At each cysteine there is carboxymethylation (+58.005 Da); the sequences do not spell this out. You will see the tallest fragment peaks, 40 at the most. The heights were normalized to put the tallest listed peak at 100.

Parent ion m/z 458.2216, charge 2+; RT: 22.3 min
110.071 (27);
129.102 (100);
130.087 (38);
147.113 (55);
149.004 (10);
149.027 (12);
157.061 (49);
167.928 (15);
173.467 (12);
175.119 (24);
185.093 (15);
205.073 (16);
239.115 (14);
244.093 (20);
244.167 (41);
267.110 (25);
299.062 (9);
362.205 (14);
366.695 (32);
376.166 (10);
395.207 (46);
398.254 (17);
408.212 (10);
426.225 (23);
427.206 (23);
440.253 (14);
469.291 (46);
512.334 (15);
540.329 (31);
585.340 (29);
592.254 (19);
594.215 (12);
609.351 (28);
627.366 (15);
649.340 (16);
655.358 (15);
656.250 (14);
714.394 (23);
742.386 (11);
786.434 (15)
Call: [Formyl]-THM[Oxidation]QNIK (medium); or T[Formyl]HM[Oxidation]QNIK (very low)
The site of the modification is ambiguous.
Organism: Homo sapiens; Neutral mass: 914.429 Da
Fragment annotation (top candidate): 129.102 [y1-H2O] | 147.113 [y1] | 130.087 [y1-NH3] | 585.340 [y5-CH4SO] | 110.071 [H immonium] | 267.110 [b2] | 426.225 [prec-CH4SO^2+] | 649.340 [y5] | 239.115 [a2] | 656.250 [b5] | 376.166 [b6-H2O^2+]

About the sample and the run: Origin (species): Homo sapiens. Sample details: material: immortalized podocytes, streptavidin pulldown; treatment: BioID bait Rac1; genotype: wild type. Enzymatic digestion was performed using trypsin. Instrument of acquisition: Orbitrap Fusion.